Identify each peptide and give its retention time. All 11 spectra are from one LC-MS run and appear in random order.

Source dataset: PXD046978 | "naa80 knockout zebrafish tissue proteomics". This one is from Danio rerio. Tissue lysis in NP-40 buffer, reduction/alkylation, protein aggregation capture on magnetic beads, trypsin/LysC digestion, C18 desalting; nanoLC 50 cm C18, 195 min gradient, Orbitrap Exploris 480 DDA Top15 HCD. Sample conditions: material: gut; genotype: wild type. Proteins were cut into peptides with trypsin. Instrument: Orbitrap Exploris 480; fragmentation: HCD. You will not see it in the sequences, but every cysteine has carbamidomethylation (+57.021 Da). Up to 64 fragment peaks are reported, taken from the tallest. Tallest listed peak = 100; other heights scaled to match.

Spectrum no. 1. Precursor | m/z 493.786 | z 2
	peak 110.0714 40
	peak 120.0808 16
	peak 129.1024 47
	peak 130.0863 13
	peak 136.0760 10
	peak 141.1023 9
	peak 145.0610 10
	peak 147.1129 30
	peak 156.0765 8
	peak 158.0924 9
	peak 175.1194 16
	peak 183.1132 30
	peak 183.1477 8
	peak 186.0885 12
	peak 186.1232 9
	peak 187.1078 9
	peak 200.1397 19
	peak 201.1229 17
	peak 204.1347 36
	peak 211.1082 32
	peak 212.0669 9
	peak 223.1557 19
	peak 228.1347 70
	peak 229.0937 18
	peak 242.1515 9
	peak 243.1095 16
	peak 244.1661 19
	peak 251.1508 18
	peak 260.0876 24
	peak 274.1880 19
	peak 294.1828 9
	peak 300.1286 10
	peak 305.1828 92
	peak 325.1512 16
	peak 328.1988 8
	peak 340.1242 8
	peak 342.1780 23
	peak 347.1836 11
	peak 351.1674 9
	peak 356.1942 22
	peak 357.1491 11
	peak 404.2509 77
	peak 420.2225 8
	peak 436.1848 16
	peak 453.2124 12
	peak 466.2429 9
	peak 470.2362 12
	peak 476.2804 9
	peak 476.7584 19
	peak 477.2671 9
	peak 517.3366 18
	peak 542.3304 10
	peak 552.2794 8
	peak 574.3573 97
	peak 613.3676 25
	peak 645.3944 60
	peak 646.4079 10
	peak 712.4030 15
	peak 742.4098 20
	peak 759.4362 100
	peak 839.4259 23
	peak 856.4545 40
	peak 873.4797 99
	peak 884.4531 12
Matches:
  INNAGIVTGK (confidence 0.99)
What each peak is:
ion	m/z
y1-H2O	129.1024
y1-NH3	130.0863
y1	147.1129
NA-CO internal	158.0924
VT-H2O internal	183.1132
NA internal	186.0885
y2-H2O	186.1232
y2-NH3	187.1078
a2	200.1397
VT internal	201.1229
y2	204.1347
b2-NH3	211.1082
b2	228.1347
NN internal	229.0937
AGI internal	242.1515
NAG internal	243.1095
NNA internal	300.1286
y3	305.1828
b3-NH3	325.1512
b3	342.1780
NAGI internal	356.1942
y4	404.2509
b5-NH3	453.2124
b5	470.2362
y5	517.3366
y6	574.3573
y7	645.3944
y8-NH3	742.4098
y8	759.4362
y9-NH3	856.4545
y9	873.4797
tR = 29.7 min

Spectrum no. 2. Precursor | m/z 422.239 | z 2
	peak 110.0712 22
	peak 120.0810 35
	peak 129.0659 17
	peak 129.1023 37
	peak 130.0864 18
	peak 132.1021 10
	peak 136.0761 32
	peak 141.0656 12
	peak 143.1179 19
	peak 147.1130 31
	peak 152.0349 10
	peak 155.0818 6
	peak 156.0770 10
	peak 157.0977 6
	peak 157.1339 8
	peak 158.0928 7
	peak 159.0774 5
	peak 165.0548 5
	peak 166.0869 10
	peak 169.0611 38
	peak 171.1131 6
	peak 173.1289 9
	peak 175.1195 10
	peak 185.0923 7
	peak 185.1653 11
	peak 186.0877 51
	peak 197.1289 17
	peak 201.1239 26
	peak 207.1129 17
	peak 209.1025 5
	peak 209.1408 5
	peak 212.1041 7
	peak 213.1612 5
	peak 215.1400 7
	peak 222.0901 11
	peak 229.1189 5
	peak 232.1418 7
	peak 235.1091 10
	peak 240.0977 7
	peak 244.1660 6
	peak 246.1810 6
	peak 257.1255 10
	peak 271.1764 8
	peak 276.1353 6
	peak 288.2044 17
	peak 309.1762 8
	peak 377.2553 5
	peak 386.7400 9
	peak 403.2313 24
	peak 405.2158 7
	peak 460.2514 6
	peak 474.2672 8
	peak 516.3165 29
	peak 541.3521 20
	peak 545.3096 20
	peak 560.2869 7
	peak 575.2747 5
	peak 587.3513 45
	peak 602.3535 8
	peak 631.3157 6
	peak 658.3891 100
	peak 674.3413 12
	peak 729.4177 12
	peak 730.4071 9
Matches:
  GQAALDRL (confidence 0.99)
What each peak is:
ion	m/z
y1	132.1021
a2	158.0928
b2-NH3	169.0611
b2	186.0877
b3-NH3	240.0977
b3	257.1255
y2-NH3	271.1764
y2	288.2044
y3	403.2313
y4	516.3165
y5	587.3513
y6	658.3891
tR = 39.8 min

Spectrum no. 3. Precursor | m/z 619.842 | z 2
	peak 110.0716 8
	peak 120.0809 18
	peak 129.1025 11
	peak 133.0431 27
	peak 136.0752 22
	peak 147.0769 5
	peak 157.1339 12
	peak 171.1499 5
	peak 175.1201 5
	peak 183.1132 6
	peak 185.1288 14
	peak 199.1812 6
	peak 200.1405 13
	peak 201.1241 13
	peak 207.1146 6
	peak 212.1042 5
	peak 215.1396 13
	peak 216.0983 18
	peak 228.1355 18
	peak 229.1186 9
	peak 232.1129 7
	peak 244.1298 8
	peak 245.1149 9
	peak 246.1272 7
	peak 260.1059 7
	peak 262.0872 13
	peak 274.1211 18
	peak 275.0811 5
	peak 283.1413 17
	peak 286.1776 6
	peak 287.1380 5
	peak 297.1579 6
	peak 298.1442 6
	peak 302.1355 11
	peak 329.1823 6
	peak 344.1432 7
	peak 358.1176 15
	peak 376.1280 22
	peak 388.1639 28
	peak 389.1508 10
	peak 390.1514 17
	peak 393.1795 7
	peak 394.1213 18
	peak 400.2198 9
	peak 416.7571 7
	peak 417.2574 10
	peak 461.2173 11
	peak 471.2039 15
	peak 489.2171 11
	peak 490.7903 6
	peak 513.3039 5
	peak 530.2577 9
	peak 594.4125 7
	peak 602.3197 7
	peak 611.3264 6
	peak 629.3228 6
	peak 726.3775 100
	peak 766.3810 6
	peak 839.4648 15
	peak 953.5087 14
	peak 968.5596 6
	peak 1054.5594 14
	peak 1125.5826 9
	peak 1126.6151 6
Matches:
  IATNLPVREPE (confidence 0.99)
What each peak is:
ion	m/z
a2	157.1339
b2	185.1288
y2	245.1149
b3	286.1776
ATN internal	287.1380
TNL internal	329.1823
b4	400.2198
b5	513.3039
y4	530.2577
prec-NH3^2	611.3264
y5	629.3228
y6	726.3775
y7	839.4648
y8	953.5087
y9	1054.5594
y10	1125.5826
tR = 55.3 min

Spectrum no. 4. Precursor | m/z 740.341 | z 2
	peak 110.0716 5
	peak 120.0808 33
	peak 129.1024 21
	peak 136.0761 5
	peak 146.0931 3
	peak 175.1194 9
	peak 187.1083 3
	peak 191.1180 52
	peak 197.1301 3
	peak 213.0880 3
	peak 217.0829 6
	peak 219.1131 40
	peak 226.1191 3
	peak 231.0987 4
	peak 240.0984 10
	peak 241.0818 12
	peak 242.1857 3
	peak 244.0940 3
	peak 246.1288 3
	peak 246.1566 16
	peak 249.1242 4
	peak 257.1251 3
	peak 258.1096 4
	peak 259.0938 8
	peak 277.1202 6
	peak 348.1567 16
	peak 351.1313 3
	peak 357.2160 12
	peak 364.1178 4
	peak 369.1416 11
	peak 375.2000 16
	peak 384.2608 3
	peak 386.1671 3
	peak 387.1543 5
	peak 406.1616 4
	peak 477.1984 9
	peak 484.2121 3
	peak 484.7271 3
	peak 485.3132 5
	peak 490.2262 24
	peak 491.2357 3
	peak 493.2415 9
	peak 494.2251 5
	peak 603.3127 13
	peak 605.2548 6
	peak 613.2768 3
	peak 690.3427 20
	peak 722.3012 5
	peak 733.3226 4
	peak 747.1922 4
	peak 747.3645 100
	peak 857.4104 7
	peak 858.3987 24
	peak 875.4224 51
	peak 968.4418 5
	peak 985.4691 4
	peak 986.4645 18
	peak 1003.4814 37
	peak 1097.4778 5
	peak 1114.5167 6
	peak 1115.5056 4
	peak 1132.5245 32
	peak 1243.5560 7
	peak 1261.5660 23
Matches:
  AFEEQQGSIDEAR (confidence 0.99)
What each peak is:
ion	m/z
F immonium	120.0808
y1	175.1194
a2	191.1180
b2	219.1131
EE-CO internal	231.0987
EQ-H2O internal	240.0984
EE-H2O internal	241.0818
y2	246.1566
FE-CO internal	249.1242
QQ internal	257.1251
EQ internal	258.1096
EE internal	259.0938
FE internal	277.1202
b3	348.1567
EEQ-H2O internal	369.1416
y3	375.2000
EQQ internal	386.1671
EEQ internal	387.1543
FEE internal	406.1616
b4	477.1984
y4	490.2262
y9-H2O^2	493.2415
y5	603.3127
b5	605.2548
y6	690.3427
b6	733.3226
y7	747.3645
y8-H2O	857.4104
y8-NH3	858.3987
y8	875.4224
y9-H2O	985.4691
y9-NH3	986.4645
y9	1003.4814
y10-H2O	1114.5167
y10-NH3	1115.5056
y10	1132.5245
y11-H2O	1243.5560
y11	1261.5660
tR = 36.9 min

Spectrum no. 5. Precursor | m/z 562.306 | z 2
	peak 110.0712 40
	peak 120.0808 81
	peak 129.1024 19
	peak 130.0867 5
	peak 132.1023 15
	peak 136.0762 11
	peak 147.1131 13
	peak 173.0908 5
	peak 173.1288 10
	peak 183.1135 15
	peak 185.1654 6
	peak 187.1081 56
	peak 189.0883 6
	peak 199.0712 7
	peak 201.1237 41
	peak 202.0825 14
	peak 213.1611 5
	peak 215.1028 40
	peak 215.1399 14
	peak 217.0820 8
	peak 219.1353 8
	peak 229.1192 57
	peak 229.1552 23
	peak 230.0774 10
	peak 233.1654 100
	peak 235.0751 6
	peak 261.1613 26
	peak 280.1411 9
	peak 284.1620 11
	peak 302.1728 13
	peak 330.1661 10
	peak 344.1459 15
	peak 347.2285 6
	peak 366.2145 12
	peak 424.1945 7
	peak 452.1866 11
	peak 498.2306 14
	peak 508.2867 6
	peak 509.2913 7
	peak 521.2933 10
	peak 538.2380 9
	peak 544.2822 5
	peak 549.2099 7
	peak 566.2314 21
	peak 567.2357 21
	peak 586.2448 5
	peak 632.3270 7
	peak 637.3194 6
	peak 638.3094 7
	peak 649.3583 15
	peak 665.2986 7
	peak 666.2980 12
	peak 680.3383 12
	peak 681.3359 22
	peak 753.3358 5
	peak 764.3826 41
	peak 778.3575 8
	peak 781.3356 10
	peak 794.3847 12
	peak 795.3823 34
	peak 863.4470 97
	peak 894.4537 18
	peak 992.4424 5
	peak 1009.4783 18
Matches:
  FIVDQSSSIK (confidence 0.99)
What each peak is:
ion	m/z
F immonium	120.0808
y1-H2O	129.1024
y1-NH3	130.0867
y1	147.1131
a2	233.1654
b2	261.1613
y3	347.2285
y5	521.2933
y6-NH3	632.3270
y6	649.3583
y7	764.3826
y8	863.4470
tR = 52.9 min

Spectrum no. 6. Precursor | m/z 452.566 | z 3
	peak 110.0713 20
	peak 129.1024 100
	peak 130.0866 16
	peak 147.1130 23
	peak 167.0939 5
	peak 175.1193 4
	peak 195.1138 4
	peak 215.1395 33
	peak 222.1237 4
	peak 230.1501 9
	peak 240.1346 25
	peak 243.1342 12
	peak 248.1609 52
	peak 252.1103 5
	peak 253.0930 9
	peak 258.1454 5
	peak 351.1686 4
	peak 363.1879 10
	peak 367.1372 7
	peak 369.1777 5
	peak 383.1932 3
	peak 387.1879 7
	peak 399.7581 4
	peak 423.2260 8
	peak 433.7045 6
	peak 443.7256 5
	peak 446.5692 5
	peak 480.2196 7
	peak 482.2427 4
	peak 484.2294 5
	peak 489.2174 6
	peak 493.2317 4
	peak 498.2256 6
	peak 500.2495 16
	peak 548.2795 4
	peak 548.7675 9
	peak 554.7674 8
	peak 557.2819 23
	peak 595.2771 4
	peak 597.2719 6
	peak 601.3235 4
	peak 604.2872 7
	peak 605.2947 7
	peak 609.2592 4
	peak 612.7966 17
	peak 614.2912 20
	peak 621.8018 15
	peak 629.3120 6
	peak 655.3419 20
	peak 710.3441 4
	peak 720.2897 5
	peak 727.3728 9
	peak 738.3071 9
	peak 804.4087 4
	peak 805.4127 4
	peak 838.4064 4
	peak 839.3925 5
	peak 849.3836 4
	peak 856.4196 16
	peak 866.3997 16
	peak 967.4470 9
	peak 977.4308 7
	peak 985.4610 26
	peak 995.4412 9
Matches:
  IEKEEINHDTK (confidence 0.99)
What each peak is:
ion	m/z
H immonium	110.0713
y1-H2O	129.1024
y1-NH3	130.0866
y1	147.1130
a2	215.1395
y2-H2O	230.1501
EK-H2O internal	240.1346
b2	243.1342
y2	248.1609
NH internal	252.1103
HD internal	253.0930
EK internal	258.1454
y3	363.1879
NHD internal	367.1372
EKE-H2O internal	369.1777
EKE internal	387.1879
INHD internal	480.2196
y8-H2O^2	484.2294
y8^2	493.2317
y4	500.2495
y9-H2O^2	548.2795
y9-NH3^2	548.7675
b9^2	554.7674
y9^2	557.2819
a5	601.3235
b10^2	605.2947
y10-H2O^2	612.7966
y5	614.2912
y10^2	621.8018
b5	629.3120
y6-NH3	710.3441
y6	727.3728
y7-H2O	838.4064
y7-NH3	839.3925
y7	856.4196
y8-H2O	967.4470
y8	985.4610
tR = 22.0 min

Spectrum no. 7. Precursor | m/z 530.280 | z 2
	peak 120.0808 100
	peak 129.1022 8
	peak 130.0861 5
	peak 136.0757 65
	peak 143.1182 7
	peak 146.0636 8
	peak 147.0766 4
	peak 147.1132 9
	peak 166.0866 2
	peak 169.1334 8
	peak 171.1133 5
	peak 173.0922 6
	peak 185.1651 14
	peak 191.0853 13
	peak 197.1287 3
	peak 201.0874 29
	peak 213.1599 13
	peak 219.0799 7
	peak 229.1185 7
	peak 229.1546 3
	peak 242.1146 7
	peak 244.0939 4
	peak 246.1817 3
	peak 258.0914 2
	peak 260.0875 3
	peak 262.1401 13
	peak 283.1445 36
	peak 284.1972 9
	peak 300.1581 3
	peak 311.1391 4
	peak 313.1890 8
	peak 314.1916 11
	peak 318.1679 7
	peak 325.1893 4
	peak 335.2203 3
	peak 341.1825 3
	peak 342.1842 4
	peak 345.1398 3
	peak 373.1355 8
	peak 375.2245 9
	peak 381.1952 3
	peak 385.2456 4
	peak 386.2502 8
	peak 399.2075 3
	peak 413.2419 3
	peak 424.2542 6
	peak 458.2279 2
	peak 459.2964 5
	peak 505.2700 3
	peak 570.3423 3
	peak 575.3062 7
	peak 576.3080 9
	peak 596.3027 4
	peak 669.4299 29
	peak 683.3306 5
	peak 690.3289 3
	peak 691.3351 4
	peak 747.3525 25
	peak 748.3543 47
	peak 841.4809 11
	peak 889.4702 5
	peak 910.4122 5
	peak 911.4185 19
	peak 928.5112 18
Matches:
  MSGDPINVVK (confidence 0.99)
What each peak is:
ion	m/z
y1-H2O	129.1022
y1-NH3	130.0861
y1	147.1132
a2	191.0853
b2	219.0799
y2-NH3	229.1546
y2	246.1817
b3-H2O	258.0914
y6^2	335.2203
y4	459.2964
y6	669.4299
y8	841.4809
y9	928.5112
tR = 49.1 min

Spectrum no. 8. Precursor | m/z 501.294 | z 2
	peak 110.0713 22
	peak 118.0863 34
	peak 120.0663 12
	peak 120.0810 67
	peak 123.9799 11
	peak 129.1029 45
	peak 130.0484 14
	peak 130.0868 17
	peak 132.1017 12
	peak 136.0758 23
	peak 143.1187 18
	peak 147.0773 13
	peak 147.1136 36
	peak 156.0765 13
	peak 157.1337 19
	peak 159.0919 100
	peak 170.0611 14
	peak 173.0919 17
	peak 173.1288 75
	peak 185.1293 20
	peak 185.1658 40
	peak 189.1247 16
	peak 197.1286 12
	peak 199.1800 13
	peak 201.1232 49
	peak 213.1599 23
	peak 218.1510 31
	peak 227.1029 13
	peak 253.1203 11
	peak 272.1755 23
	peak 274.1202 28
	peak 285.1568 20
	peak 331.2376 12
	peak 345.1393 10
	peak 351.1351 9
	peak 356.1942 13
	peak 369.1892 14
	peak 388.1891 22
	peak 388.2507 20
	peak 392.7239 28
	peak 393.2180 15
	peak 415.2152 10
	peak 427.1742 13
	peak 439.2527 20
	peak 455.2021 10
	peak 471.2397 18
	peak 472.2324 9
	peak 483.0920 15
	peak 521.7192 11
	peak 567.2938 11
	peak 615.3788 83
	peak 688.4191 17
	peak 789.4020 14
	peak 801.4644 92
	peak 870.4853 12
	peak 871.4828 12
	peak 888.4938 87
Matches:
  ISWINGIAK (confidence 0.99)
What each peak is:
ion	m/z
y1-H2O	129.1029
y1-NH3	130.0868
y1	147.1136
IA-CO internal	157.1337
W immonium	159.0919
a2	173.1288
IA internal	185.1293
b2	201.1232
y2	218.1510
SW internal	274.1202
ING internal	285.1568
y3	331.2376
NGIA internal	356.1942
b3-H2O	369.1892
y4	388.2507
y7-NH3^2	392.7239
WING internal	471.2397
y6	615.3788
y7	801.4644
y8-H2O	870.4853
y8-NH3	871.4828
y8	888.4938
tR = 80.6 min

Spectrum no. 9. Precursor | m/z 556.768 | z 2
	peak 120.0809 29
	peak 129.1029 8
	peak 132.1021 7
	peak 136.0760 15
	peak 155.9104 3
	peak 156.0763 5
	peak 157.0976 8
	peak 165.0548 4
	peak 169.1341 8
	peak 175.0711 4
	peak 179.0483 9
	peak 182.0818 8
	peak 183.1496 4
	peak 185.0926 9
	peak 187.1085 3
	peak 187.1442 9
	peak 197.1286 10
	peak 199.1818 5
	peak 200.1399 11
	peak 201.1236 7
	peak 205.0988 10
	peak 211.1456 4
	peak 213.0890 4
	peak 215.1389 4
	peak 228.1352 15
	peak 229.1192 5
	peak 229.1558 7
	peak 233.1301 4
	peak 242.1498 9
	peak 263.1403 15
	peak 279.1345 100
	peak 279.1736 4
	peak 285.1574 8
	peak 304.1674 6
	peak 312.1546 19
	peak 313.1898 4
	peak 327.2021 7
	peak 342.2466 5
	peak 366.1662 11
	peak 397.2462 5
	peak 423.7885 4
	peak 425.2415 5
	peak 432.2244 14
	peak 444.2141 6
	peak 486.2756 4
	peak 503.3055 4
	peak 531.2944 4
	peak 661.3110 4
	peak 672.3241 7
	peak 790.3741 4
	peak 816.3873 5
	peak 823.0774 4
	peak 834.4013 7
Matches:
  FGVQVTDSPY (confidence 0.99)
What each peak is:
ion	m/z
F immonium	120.0809
GV-CO internal	129.1029
Y immonium	136.0760
GV internal	157.0976
y1	182.0818
SP internal	185.0926
VQ-CO internal	200.1399
VT internal	201.1236
b2	205.0988
VQ internal	228.1352
y2	279.1345
GVQ internal	285.1574
b3	304.1674
VQV internal	327.2021
y3	366.1662
b4	432.2244
b5	531.2944
b8-H2O	816.3873
b8	834.4013
tR = 97.5 min

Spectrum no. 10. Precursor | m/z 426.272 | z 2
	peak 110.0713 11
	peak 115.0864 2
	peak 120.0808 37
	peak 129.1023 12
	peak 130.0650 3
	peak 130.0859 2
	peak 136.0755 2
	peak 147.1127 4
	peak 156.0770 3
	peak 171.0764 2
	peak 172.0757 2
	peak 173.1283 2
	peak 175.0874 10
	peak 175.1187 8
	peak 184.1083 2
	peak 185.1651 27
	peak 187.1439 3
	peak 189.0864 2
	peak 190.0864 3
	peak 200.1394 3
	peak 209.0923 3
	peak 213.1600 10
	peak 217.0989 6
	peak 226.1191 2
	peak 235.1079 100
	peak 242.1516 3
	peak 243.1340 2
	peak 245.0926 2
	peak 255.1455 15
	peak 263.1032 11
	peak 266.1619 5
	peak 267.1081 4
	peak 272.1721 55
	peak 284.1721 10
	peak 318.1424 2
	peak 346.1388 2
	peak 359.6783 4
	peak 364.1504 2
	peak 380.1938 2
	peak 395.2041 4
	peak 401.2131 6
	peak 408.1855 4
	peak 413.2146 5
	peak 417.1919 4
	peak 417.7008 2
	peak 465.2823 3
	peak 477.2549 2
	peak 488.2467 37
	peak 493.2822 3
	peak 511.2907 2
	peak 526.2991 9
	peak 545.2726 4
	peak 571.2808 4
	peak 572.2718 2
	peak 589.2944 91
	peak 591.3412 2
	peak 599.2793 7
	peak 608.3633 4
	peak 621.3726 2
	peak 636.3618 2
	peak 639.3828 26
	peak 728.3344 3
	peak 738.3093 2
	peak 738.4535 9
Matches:
  IVIIEHK (confidence 0.99)
What each peak is:
ion	m/z
H immonium	110.0713
y1-H2O	129.1023
y1-NH3	130.0859
y1	147.1127
a2	185.1651
b2	213.1600
y2-H2O	266.1619
y2	284.1721
y3-H2O	395.2041
y3	413.2146
y4	526.2991
y5-H2O	621.3726
y5	639.3828
y6	738.4535
tR = 29.6 min

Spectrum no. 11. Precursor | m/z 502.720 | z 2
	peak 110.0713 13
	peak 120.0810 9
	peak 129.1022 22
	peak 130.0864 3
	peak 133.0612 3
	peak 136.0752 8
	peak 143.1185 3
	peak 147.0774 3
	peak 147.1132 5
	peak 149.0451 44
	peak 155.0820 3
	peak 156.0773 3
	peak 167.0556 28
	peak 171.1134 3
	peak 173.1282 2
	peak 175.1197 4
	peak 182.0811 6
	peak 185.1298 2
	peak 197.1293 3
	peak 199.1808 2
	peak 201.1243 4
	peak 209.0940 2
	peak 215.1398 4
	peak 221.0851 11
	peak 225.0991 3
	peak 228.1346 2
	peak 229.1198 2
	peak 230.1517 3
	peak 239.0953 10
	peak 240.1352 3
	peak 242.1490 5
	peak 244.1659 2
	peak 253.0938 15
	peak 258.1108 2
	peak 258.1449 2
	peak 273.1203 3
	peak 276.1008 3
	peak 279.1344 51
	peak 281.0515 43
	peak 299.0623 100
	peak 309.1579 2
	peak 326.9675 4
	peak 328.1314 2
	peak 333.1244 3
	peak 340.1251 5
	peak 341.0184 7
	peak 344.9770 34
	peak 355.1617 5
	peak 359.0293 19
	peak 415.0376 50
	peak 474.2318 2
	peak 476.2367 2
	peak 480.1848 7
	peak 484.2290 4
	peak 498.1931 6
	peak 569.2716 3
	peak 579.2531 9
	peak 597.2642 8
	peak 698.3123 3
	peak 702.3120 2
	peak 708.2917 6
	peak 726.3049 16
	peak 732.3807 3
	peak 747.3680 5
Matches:
  DHSGTVEPY (confidence 0.99)
What each peak is:
ion	m/z
H immonium	110.0713
Y immonium	136.0752
y1	182.0811
a2	225.0991
GTV-H2O internal	240.1352
b2	253.0938
GTV internal	258.1449
y2	279.1344
b3	340.1251
b5-H2O	480.1848
b5	498.1931
a6	569.2716
b6-H2O	579.2531
b6	597.2642
a7	698.3123
b7-H2O	708.2917
b7	726.3049
tR = 33.1 min